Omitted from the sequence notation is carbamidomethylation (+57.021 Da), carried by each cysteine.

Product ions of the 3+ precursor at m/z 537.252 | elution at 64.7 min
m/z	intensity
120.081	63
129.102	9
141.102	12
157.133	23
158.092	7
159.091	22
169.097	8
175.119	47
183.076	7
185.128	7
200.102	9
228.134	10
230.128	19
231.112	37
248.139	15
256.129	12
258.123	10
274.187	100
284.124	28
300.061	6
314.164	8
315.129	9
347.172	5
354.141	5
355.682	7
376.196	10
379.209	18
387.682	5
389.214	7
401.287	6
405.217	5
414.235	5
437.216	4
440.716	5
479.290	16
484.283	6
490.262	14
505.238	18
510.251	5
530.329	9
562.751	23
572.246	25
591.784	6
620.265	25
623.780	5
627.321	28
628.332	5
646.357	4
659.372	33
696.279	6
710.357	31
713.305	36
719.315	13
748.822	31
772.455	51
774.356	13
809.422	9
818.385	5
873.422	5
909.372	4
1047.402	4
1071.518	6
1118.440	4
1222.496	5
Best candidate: QFAQDFVM[Oxidation]HTDVR
Confidence: 0.99
Modified residues: oxidation on M8 | Molecular formula: C70H104N20O22S | Calculated monoisotopic mass: 1608.7355 Da | Matched intensity: 45% | Protein's organism: Homo sapiens
Marked peaks:
Imm-F 120.081
y1-NH3 158.092
y1 175.119
a2 248.139
b2-H2O 258.123
y2 274.187
y5²⁺ 314.164
int. AQD 315.129
b3 347.172
int. HTD 354.141
y6-CH4SO²⁺ 355.682
y6²⁺ 387.682
y3 389.214
y7-CH4SO²⁺ 405.217
y7²⁺ 437.216
y4 490.262
b5-H2O 572.246
y10-NH3²⁺ 623.780
y5 627.321
y6-CH4SO 710.357
b6-H2O 719.315
y6 774.356
y7-CH4SO 809.422
b7-H2O 818.385
y7 873.422
y9-CH4SO 1071.518

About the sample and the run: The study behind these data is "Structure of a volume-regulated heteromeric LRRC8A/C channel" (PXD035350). Organisms in this study: Homo sapiens and Mus musculus. For digestion, trypsin was used. Measured on Orbitrap Exploris 480.